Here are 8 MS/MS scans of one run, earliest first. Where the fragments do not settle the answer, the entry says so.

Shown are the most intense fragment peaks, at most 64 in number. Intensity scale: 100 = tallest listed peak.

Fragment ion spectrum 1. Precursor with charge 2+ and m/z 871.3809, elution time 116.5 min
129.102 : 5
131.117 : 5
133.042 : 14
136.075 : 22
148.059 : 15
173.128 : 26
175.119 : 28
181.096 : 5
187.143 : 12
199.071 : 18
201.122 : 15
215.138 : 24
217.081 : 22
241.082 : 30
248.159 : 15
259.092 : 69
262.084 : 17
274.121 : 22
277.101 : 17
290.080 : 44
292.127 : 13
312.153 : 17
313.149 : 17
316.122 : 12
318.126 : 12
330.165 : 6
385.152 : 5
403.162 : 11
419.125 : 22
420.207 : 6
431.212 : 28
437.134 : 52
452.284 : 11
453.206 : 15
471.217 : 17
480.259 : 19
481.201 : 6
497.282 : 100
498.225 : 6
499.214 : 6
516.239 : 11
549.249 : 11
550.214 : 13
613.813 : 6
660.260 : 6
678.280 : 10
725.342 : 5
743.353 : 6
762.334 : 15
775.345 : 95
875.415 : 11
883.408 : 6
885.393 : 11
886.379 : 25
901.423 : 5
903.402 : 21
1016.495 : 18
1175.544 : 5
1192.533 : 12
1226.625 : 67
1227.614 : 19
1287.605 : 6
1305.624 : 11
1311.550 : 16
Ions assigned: 133.042 -> Imm-C(cam); 136.075 -> Imm-Y; 148.059 -> y1; 187.143 -> a2; 215.138 -> b2; 259.092 -> y2-H2O; 277.101 -> y2; 312.153 -> b3-H2O; 313.149 -> internal PSQ; 318.126 -> internal TDT; 330.165 -> b3; 385.152 -> internal LC(cam)E-H2O; 403.162 -> internal LC(cam)E; 419.125 -> y3-H2O; 431.212 -> b4; 437.134 -> y3; 471.217 -> internal PSQGT; 550.214 -> y4; 660.260 -> y5-H2O; 678.280 -> y5; 725.342 -> b7-H2O; 743.353 -> b7; 883.408 -> b9-H2O; 901.423 -> b9; 1192.533 -> b11; 1287.605 -> b12-H2O; 1305.624 -> b12; 1311.550 -> y11
Possible identities:
1. ITDTPSQGTYQLC(cam)EE	99%

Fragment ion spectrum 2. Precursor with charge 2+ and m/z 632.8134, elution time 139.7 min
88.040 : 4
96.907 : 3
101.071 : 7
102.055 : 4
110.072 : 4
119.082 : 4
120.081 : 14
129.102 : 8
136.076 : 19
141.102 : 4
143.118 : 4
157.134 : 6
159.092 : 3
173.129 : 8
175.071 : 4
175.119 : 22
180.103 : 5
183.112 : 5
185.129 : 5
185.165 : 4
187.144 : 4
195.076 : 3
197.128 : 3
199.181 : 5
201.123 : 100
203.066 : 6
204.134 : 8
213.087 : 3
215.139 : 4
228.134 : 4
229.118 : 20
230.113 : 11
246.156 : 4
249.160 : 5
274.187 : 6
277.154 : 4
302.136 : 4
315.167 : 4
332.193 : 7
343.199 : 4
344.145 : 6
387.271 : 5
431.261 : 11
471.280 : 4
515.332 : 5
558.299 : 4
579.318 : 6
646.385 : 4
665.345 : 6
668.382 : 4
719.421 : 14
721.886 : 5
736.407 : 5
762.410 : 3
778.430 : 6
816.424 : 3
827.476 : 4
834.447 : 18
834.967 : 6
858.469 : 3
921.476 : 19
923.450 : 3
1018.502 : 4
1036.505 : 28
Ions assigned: 88.040 -> a1; 101.071 -> Imm-Q; 120.081 -> Imm-F; 175.071 -> internal DS-CO; 175.119 -> y1; 201.123 -> a2; 203.066 -> internal DS; 229.118 -> b2; 274.187 -> y2; 344.145 -> b3; 387.271 -> y3; 515.332 -> y4; 719.421 -> y6; 834.447 -> y7; 921.476 -> y8; 1018.502 -> y9-H2O; 1036.505 -> y9
Possible identities:
1. DIDSN(deam)GFQIVR	99%

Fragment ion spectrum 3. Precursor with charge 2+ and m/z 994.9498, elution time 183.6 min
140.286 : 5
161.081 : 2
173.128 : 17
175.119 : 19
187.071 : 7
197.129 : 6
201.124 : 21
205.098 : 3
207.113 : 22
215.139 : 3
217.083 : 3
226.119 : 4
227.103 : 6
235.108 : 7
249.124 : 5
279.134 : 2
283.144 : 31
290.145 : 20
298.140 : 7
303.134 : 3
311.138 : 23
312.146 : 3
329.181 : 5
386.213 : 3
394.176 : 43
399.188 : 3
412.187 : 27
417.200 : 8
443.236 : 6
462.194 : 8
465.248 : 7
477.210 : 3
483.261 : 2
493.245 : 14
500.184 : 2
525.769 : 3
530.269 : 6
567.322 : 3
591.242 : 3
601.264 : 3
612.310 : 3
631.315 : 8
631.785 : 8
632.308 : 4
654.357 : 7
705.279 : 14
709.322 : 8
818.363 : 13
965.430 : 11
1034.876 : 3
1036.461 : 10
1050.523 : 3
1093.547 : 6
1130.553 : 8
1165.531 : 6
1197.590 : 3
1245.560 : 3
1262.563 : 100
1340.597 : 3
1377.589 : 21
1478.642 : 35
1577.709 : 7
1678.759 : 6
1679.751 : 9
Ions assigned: none
Possible identities: no confident match

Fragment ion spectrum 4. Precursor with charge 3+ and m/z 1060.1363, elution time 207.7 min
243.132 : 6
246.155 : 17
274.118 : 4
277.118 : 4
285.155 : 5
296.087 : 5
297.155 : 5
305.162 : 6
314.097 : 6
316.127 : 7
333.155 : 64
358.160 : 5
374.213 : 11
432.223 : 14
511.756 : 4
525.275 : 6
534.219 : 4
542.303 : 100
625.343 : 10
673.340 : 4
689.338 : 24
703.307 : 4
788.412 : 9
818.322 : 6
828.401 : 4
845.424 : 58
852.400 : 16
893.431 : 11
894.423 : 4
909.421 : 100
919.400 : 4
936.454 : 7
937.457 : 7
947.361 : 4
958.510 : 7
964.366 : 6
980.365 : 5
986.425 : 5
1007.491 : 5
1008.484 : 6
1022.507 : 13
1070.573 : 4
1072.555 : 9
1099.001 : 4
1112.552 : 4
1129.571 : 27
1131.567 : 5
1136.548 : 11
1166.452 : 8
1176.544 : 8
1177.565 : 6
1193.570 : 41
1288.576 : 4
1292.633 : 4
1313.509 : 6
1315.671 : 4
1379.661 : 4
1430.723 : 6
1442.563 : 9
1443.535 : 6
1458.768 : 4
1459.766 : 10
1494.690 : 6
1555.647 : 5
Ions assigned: 243.132 -> internal EL; 246.155 -> y2; 277.118 -> internal FE; 285.155 -> internal GNI; 297.155 -> internal PAQ; 305.162 -> a3; 316.127 -> b3-NH3; 333.155 -> b3; 358.160 -> internal LED; 374.213 -> y3; 432.223 -> b4; 511.756 -> y9++; 525.275 -> y5-NH3; 542.303 -> y5; 852.400 -> y7; 909.421 -> y8; 1022.507 -> y9; 1136.548 -> y10; 1166.452 -> b11; 1176.544 -> y11-NH3; 1193.570 -> y11; 1292.633 -> y12; 1313.509 -> b12; 1379.661 -> y13; 1442.563 -> b13; 1494.690 -> y14; 1555.647 -> b14
Possible identities:
1. NAFVGDDGGM(ox)WFELEDSVGNIGFM(diox)PAQAR	65%
2. NAFVGDDGGMW(ox)FELEDSVGNIGFM(diox)PAQAR	10%

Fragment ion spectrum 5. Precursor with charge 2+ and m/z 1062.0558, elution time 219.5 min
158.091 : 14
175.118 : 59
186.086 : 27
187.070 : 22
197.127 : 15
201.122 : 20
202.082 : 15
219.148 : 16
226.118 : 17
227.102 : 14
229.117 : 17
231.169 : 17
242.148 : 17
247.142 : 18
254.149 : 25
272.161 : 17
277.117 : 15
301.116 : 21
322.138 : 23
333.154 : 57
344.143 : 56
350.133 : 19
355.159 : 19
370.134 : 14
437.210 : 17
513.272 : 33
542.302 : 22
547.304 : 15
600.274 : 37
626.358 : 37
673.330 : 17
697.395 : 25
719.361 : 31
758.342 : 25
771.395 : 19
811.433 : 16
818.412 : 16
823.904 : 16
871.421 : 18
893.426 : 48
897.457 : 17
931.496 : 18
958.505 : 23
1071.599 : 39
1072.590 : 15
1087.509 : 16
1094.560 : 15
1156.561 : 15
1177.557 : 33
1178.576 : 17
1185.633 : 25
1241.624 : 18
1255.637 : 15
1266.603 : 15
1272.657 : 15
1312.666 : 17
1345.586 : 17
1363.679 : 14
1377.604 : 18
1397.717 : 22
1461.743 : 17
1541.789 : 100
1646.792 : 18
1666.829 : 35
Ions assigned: 231.169 -> y2; 333.154 -> internal ANF; 513.272 -> b4; 626.358 -> b5; 697.395 -> b6; 811.433 -> b7; 823.904 -> b15++; 897.457 -> b16++; 958.505 -> b8; 1071.599 -> b9; 1185.633 -> b10; 1255.637 -> b11-NH3; 1272.657 -> b11; 1312.666 -> y12; 1646.792 -> b15
Possible identities:
1. LRQDIANFLNSSTGEFVVL	99%

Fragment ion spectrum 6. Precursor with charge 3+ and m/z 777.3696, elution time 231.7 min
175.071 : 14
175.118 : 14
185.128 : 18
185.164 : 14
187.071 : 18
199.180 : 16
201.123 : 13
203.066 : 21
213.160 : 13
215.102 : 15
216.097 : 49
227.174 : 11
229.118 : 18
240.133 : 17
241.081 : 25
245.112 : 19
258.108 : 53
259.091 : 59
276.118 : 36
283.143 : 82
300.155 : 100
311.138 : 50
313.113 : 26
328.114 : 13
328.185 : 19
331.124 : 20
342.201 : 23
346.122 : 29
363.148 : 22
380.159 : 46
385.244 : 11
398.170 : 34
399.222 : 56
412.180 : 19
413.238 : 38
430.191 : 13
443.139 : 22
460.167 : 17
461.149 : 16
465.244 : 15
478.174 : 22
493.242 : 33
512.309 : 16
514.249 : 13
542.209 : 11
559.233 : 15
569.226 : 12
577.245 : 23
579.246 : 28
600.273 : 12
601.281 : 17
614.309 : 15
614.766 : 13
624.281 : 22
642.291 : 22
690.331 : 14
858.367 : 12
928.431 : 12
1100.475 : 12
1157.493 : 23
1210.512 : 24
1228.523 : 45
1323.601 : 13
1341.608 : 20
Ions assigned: 175.071 -> internal DS-CO; 185.128 -> internal AL; 185.164 -> internal LV-CO; 187.071 -> internal EG; 199.180 -> internal LI-CO; 201.123 -> internal SI; 203.066 -> internal DS; 213.160 -> internal LV; 215.102 -> internal VD; 216.097 -> internal SQ; 227.174 -> internal LI; 229.118 -> internal ID; 258.108 -> y2-H2O; 259.091 -> y2-NH3; 276.118 -> y2; 283.143 -> a2; 300.155 -> internal IDA; 311.138 -> b2; 313.113 -> internal DSQ-H2O; 328.185 -> internal LVD; 331.124 -> internal DSQ; 342.201 -> internal LID; 346.122 -> y3-NH3; 363.148 -> y3; 380.159 -> b3-H2O; 398.170 -> b3; 399.222 -> internal DALV; 413.238 -> internal ALID; 430.191 -> internal VDSQ; 460.167 -> y4-H2O; 461.149 -> y4-NH3; 478.174 -> y4; 493.242 -> b4-H2O; 559.233 -> y5-H2O; 577.245 -> y5; 624.281 -> b5-H2O; 642.291 -> b5; 690.331 -> y6; 858.367 -> b7; 1100.475 -> b10; 1157.493 -> b11; 1210.512 -> b12-H2O; 1228.523 -> b12; 1323.601 -> b13-H2O; 1341.608 -> b13
Possible identities:
1. YFSIMSEGGQGALIDALVDSQE	99%

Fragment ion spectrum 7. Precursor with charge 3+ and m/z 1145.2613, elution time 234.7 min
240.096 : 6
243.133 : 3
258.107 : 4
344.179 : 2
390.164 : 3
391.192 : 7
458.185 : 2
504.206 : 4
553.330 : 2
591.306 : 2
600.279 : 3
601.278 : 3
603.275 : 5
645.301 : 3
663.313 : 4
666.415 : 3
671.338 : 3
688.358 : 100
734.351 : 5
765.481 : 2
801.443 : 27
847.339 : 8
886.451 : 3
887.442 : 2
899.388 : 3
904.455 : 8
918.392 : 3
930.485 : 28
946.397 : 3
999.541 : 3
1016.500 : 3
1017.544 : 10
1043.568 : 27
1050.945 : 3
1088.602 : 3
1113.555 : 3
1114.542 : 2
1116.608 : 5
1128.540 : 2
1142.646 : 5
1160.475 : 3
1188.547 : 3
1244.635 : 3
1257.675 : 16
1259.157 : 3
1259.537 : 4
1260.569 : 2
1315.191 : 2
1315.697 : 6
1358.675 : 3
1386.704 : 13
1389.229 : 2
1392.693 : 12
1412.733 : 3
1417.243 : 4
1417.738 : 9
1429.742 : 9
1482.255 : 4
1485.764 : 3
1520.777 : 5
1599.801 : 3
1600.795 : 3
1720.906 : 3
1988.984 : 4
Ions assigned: none
Possible identities: no peptide assigned

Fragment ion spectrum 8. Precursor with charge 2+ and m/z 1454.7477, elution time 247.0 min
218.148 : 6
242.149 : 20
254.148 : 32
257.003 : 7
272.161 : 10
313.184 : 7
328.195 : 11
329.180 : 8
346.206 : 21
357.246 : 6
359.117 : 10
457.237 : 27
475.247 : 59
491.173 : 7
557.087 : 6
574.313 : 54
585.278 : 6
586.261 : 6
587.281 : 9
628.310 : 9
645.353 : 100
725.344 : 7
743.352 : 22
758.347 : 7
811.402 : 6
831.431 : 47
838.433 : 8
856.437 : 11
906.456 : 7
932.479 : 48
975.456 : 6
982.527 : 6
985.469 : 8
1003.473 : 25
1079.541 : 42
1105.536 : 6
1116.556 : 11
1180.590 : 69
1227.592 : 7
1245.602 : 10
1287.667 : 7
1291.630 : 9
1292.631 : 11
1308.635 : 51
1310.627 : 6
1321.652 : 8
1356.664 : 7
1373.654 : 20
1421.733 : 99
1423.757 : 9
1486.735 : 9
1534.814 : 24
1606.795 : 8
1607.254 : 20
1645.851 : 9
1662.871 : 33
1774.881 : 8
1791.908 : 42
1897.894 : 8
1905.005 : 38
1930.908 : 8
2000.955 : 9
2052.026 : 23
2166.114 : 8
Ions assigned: 218.148 -> y2; 254.148 -> b3-H2O; 272.161 -> b3; 725.344 -> b7-H2O; 743.352 -> b7; 838.433 -> b8-H2O; 856.437 -> b8; 985.469 -> b9-H2O; 1003.473 -> b9; 1116.556 -> b10; 1227.592 -> b11-H2O; 1245.602 -> b11; 1292.631 -> y11-NH3; 1373.654 -> b12; 1486.735 -> b13
Possible identities:
1. LSALQDDLM(ox)LEQILQ(deam)TFTWAVEKAK	65%
2. LSALQDDLM(ox)LEQILQTFTWAVEKAK as its M+1 isotope	20%

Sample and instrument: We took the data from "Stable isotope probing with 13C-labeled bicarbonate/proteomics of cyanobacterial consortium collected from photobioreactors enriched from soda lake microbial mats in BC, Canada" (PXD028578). organism=Phormidium sp. OSCR. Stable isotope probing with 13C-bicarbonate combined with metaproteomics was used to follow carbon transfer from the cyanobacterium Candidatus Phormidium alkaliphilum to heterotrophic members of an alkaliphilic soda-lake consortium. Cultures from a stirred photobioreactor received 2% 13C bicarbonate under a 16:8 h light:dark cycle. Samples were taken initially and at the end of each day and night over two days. Recorded for this sample: material: cell pellet; treatment: 13C-bicarbonate (2% 13C); setting: stirred photobioreactor, 16:8 h light:dark. Proteolysis: trypsin. Fragment spectra were generated by HCD and measured on Q Exactive.